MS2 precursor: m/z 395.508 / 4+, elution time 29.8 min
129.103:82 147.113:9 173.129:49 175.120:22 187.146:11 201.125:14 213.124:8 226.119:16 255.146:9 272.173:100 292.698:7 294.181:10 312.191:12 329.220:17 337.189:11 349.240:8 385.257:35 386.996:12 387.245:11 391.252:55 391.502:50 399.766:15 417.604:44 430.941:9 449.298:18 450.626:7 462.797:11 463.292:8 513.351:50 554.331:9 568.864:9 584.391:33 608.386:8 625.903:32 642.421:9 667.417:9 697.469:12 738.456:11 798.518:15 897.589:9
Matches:
* KTVPQKVTIAKIPR | 0.99
Intensity explained: 71%
Cleavages seen: 11 of 13
Protein: Density-regulated protein (DENR, O43583)
Location: 109-122
Measured neutral mass: 1578.003 Da
Assigned peaks: y2 = 272.17, b7^2 = 391.25, y4 = 513.35, internal-TV-CO = 173.13, y11^3 = 417.60, y3 = 385.26, y5 = 584.39, y11^2 = 625.90, y1 = 175.12, y8^2 = 449.30, b3 = 329.22, internal-PQ = 226.12, y7 = 798.52, y7^2 = 399.77, internal-TV = 201.13, b3-NH3 = 312.19, y6 = 697.47, b5 = 554.33, y2-NH3 = 255.15, y10-NH3^2 = 568.86, internal-PQKVTI = 667.42, y8 = 897.59, y6^2 = 349.24, b2-NH3 = 213.12, y5^2 = 292.70, y12^3 = 450.63

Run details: The specimen is from Homo sapiens. Peptides were produced with trypsin as the protease. Precursor fragmentation: HCD.